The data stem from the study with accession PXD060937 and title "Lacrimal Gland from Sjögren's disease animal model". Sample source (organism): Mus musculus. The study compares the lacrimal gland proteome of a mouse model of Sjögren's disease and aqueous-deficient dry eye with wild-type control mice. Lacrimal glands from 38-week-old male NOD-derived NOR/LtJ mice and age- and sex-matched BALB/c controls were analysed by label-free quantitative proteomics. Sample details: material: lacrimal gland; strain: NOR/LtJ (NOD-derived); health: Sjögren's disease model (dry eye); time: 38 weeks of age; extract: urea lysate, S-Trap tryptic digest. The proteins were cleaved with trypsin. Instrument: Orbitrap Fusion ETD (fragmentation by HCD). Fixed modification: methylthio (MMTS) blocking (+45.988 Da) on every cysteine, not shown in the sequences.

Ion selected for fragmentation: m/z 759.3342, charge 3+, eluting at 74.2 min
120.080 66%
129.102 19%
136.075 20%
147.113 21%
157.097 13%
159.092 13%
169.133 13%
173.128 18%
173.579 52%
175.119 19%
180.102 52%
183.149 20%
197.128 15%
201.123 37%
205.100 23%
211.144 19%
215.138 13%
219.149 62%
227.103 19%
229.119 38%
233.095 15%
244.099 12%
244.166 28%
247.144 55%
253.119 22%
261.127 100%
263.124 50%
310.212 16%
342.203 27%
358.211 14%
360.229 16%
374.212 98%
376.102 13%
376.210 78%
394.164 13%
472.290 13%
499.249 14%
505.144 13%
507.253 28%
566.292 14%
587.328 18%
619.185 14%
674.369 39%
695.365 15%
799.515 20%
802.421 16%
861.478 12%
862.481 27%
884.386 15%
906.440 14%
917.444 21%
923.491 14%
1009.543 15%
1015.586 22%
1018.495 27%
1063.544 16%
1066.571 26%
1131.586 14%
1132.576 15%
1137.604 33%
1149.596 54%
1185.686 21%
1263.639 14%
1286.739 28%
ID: FVLCPECENPETDLHVNPK
Match confidence: very high
Elemental formula: C97H150N24O31S4 | Theoretical neutral mass: 2274.9782 Da | Precursor error: +1.1 ppm | Share of listed intensity explained: 27% | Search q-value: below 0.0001 | Protein match: Eukaryotic translation initiation factor 5 (Eif5, P59325) | Position in protein: 96-114 | Precursor neutral mass: 2274.981 Da
Peaks accounted for: [(147.11, "y1"), (244.17, "y2"), (358.21, "y3"), (923.49, "y8"), (1149.60, "y10"), (1263.64, "y11"), (884.39, "y15 2+"), (247.14, "b2"), (360.23, "b3"), (129.10, "y1-H2O"), (1131.59, "y10-H2O"), (1132.58, "y10-NH3"), (566.29, "y10-H2O 2+"), (219.15, "a2"), (376.10, "CPE internal"), (505.14, "PECE internal"), (619.19, "PECEN internal"), (120.08, "F immonium")]